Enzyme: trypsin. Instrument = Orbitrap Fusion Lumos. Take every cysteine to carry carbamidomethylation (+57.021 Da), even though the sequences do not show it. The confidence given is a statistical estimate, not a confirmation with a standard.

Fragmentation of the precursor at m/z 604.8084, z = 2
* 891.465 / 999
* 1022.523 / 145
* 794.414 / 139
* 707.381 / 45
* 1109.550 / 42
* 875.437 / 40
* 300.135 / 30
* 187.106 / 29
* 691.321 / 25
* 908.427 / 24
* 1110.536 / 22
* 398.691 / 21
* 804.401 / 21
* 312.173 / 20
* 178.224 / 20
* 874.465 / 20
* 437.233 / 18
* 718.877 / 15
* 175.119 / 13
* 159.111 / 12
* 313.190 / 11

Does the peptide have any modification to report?
No, none.

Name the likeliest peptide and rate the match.
1) VSMPSGVNYVR: confident, 99%

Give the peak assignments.
891.465: y(8) | 794.414: y(7) | 707.381: y(6) | 300.135: b(3)-H2O | 187.106: b(2) | 437.233: y(8)-H2O 2+ | 175.119: y(1) | 159.111: a(2)

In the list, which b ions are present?
b2.

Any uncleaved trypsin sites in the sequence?
There are none.